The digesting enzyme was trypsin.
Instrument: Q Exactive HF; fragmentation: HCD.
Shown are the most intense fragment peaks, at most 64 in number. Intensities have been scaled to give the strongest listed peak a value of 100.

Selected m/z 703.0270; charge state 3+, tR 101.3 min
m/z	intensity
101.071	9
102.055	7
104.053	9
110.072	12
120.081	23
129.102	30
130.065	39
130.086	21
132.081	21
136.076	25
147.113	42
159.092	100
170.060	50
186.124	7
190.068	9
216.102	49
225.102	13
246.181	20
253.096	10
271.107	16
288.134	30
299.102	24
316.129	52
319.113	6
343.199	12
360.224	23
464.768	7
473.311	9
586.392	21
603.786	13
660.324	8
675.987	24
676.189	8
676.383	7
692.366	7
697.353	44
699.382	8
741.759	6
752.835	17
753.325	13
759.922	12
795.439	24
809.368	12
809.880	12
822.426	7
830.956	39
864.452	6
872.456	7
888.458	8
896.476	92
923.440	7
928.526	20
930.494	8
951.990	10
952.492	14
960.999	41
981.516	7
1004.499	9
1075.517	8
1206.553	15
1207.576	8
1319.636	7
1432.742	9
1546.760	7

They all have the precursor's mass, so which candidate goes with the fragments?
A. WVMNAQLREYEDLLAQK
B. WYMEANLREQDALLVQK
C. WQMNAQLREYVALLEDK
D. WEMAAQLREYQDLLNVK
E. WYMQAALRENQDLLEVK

(D)
How many b and y ions match? 2 for A, 2 for B, 2 for C, 11 for D and 3 for E.

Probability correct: 99%
Ions assigned: {"imm W": 159.09, "y15++": 896.48, "b2": 316.13, "precursor-NH3+++": 697.35, "y1": 147.11, "y16++": 961.00, "y14++": 830.96, "y1-H2O": 129.10, "a2": 288.13, "imm Y": 136.08, "y13++": 795.44, "y3": 360.22, "y5": 586.39, "y1-NH3": 130.09, "y2": 246.18, "b12-NH3++": 752.84, "y16-NH3++": 952.49, "b13-NH3++": 809.37, "y12++": 759.92, "y3-NH3": 343.20, "y16-H2O++": 951.99, "y4": 473.31, "imm M": 104.05, "imm Q": 101.07, "imm E": 102.06}